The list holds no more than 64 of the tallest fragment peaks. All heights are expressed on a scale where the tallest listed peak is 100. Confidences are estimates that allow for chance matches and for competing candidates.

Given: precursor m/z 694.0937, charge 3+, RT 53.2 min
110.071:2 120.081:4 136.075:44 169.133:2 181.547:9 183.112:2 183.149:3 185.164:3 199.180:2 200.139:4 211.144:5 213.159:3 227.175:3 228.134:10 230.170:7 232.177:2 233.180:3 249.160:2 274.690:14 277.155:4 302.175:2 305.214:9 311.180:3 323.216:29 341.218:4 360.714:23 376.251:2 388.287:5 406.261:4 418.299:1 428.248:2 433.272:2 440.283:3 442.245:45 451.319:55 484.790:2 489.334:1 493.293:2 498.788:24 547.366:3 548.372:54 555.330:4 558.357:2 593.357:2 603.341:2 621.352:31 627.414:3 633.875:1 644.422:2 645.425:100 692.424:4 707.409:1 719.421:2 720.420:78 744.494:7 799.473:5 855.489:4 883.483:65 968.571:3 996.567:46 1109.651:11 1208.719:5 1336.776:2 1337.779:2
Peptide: (+304.21)-TSQVYLIVQVPPK(+304.21)
Estimated probability: 0.99
Chemical formula: C85[13C]14H164N18[15N]4O25 | Precursor mass error: +0.2 ppm | Matched intensity: 78% | Cleavages seen: 12 of 12 | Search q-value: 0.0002 | Protein: Limbic system-associated membrane protein (Lsamp, Q8BLK3) | Residues whose order the peaks leave open: none
Annotated peaks:
y1: 451.319
y2: 548.372
y2(2+): 274.690
y3: 645.425
y3(2+): 323.216
y4: 744.494
b1: 406.261
b2: 493.293
b3: 621.352
b4: 720.420
b5: 883.483
b6: 996.567
b7: 1109.651
b8: 1208.719
b9: 1336.776
y3-H2O: 627.414
b3-H2O: 603.341
a3: 593.357
a4: 692.424
a5: 855.489
a6: 968.571
internal IV-CO: 185.164
internal LI-CO: 199.180
internal QV-CO: 200.139
internal IV: 213.159
internal LI: 227.175
internal QV: 228.134
internal YL-CO: 249.160
internal YL: 277.155
internal IVQ: 341.218
internal IVQV: 440.283
immonium Y: 136.075
intact tag: 305.214
b9 M+1: 1337.779

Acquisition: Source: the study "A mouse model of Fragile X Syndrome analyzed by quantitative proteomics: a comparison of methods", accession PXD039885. The origin of the sample is Mus musculus. The sample: material: cerebellum; tmt mix: wild type and Fmr1 knockout. enzyme=trypsin. Peptides were fragmented with HCD and the spectra were recorded on Orbitrap Eclipse.